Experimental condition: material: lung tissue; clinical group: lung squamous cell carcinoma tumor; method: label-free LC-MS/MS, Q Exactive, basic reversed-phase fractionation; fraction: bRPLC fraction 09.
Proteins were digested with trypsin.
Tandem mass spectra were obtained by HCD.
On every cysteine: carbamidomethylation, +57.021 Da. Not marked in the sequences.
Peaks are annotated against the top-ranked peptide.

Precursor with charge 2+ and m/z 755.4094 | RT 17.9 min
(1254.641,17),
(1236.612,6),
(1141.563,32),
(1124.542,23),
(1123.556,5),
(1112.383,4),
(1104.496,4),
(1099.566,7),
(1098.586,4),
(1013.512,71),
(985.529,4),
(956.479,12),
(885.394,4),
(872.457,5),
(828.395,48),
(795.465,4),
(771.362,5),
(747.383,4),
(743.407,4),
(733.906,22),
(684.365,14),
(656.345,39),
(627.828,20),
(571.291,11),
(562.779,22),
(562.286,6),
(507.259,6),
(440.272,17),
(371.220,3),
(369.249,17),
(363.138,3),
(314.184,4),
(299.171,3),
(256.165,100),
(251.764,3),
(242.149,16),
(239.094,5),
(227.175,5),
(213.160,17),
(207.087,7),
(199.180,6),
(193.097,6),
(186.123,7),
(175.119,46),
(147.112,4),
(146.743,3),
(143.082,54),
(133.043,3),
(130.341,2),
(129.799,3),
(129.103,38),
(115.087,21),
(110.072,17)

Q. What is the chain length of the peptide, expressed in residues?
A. The peptide is 13 residues long.

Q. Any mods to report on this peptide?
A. Yes. Reportable: carbamylation on the N-terminus.

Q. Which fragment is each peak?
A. Imm-H = 110.072, a1 = 115.087, b1 = 143.082, y1 = 175.119, internal GK = 186.123, internal LL-CO = 199.180, internal LL = 227.175, internal LQ = 242.149, b2 = 256.165, internal LQG = 299.171, internal QGK = 314.184, b3 = 369.249, y3 = 440.272, y9²⁺ = 507.259, y10-H2O²⁺ = 562.286, y10-NH3²⁺ = 562.779, y10²⁺ = 571.291, y11²⁺ = 627.828, y5 = 656.345, y12²⁺ = 684.365, y6 = 771.362, y7 = 828.395, y8 = 956.479, y9 = 1013.512, y10-H2O = 1123.556, y10-NH3 = 1124.542, y10 = 1141.563, y11 = 1254.641

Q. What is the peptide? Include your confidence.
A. (carb)-VLLQGKGDSEHKR
Probability: 0.99

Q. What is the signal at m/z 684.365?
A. The annotation at m/z 684.365 is y12²⁺, which stands for the last 12 residues (LLQGKGDSEHKR), charge 2+.

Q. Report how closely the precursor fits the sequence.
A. The calculated m/z equals 755.4102; accordingly, the error equals -1.1 ppm.

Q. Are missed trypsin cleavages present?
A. Uncut after K6 and K12; total 2.

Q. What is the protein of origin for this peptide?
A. Myosin-9 (MYH9, P35579), residues 1235 to 1247.